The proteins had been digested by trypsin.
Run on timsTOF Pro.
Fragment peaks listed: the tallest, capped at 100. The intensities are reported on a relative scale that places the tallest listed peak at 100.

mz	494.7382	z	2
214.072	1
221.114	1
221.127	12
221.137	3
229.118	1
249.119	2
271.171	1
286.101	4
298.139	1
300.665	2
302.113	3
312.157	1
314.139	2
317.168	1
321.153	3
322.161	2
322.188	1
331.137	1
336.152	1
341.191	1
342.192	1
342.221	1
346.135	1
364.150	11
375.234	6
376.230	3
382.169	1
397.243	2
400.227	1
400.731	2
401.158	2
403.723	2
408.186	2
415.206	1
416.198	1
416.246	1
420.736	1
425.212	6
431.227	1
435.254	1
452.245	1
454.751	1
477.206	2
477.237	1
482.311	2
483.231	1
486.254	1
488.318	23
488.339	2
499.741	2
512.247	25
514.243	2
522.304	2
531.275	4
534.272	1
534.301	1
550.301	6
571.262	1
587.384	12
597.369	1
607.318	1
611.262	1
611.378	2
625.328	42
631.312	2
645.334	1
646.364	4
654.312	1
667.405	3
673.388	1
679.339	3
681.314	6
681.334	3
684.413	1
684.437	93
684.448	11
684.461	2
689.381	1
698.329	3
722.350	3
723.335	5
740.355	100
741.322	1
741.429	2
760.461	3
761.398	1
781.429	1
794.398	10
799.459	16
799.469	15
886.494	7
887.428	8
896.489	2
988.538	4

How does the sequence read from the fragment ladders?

The neutral mass calculated from the precursor m/z 494.7382 and charge 2+ is 987.462 Da.

Beginning at water plus a proton (19.018), read the y ions from the C-terminus:
y 425.212: +406.194 = an unread stretch
y 512.247: +87.035 = S
y 625.328: +113.081 = L/I
y 740.355: +115.027 = D
y 887.428: +147.073 = F
Interval from the last y ion to the full peptide (MH+): 101.04 = T

b series, read from the N-terminus, beginning at a proton (1.007):
b2 249.119: +248.112 = a gap that fits F + T (order open)
b3 364.150: +115.031 = D
b4 477.237: +113.087 = L/I

Partial sequence: TFDLS(406.194 Da). Read L as L or I.

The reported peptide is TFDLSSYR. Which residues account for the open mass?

SYR accounts for the 406.194 gap (calc. 406.196).
Calculated mass 987.466 Da; observed 987.462 Da.

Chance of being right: 0.99
Identified fragments: 425.212 is y3, 512.247 is y4, 625.328 is y5, 740.355 is y6, 887.428 is y7, 249.119 is b2, 364.150 is b3, 477.237 is b4, 321.153 is y2-NH3, 408.186 is y3-NH3, 607.318 is y5-H2O, 722.350 is y6-H2O, 723.335 is y6-NH3, 346.135 is b3-H2O, 221.127 is a2, 336.152 is a3, 229.118 is int(DL)